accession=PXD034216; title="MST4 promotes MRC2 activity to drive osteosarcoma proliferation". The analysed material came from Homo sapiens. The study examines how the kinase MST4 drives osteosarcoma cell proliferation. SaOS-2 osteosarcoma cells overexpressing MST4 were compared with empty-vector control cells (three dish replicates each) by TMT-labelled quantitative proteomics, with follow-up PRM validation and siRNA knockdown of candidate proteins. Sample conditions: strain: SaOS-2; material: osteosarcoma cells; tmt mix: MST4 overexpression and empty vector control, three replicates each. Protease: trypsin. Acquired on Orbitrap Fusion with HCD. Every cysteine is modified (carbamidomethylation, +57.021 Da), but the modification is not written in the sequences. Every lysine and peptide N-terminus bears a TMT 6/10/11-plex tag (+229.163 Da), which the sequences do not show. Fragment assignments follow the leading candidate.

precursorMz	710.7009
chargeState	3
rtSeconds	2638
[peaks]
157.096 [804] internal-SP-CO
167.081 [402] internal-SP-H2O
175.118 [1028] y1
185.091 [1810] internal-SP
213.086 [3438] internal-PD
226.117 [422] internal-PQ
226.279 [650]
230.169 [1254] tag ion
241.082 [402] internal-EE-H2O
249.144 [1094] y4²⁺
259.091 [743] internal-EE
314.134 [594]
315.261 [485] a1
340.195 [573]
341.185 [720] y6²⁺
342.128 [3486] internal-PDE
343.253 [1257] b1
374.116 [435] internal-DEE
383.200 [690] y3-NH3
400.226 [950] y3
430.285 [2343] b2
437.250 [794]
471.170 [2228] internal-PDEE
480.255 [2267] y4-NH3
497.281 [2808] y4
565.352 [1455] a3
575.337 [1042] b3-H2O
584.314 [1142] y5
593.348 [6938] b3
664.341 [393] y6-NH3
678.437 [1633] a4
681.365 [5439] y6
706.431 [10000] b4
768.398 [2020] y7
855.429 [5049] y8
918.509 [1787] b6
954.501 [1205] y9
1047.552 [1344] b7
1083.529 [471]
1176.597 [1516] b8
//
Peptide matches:
1) ISYIPDEEVSSPSPPQR, 99%
Modified residues: only the fixed ones
Chemical formula: C91[13C]4H149N22[15N]O32
Error: -1.6 ppm
Backbone bonds with an ion: 14 of 16
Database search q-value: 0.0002
Source protein: Insulin-like growth factor 2 mRNA-binding protein 2 (IGF2BP2, Q9Y6M1)
Location: 152-168
Species: Homo sapiens
Stretches of unproven order: P5-D6, P15-Q16